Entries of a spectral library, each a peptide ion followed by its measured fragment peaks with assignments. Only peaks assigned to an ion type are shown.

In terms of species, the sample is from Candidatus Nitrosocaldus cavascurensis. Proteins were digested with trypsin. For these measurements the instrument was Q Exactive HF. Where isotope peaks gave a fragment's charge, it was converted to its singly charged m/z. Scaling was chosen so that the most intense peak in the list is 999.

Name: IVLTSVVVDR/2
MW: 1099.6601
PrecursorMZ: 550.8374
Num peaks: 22
86.10 778 imm L/I
175.12 210 y1
185.16 730 a2
187.14 56 internal-LT-CO
197.13 24 internal-LT-H2O
213.16 547 b2
215.14 76 internal-LT
273.12 17 y2-NH3
286.18 14 internal-SVV
326.24 55 b3
372.19 18 y3-NH3
389.21 43 y3
401.24 16 internal-VLTS
485.29 21 y9-H2O^2
488.28 153 y4
587.35 112 y5
674.38 349 y6
757.41 15 y7-H2O
775.43 528 y7
870.50 97 y8-H2O
888.51 999 y8
987.58 112 y9
Probability: 0.99

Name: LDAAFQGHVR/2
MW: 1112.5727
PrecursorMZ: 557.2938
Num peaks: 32
84.04 82 imm Q-NH3
86.10 876 imm L/I
101.07 78 imm Q
110.07 63 imm H
112.09 39 imm R-NH3
115.09 40 internal-AA-CO
120.08 204 imm F
143.08 53 internal-AA
159.08 49 internal-DA-CO
175.12 261 y1
187.07 70 internal-DA
191.12 38 internal-AF-CO
201.12 230 a2
219.11 53 internal-AF
229.12 511 b2
258.11 129 internal-DAA
274.19 86 y2
300.16 478 b3
343.20 52 a4
371.19 113 b4
407.72 64 y7^2
411.25 70 y3
443.24 137 y8^2
468.27 445 y4
579.30 61 y5-NH3
596.33 576 y5
726.37 69 y6-NH3
743.40 999 y6
814.43 471 y7
885.47 607 y8
983.48 40 y9-NH3
1000.50 283 y9
Probability: 0.99

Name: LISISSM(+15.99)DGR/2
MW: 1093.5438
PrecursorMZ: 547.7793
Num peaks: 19
86.10 999 imm L/I
173.13 179 internal-IS-CO
175.12 81 y1
183.11 106 internal-IS-H2O
199.18 829 a2
201.12 77 internal-IS
227.18 249 b2
232.14 127 y2
296.20 124 b3-H2O
314.21 95 b3
517.24 33 y5-CH4SO
581.24 91 y5
604.27 190 y6-CH4SO
668.27 394 y6
717.35 50 y7-CH4SO
781.35 109 y7
804.38 647 y8-CH4SO
868.38 730 y8
981.47 26 y9
Probability: 0.99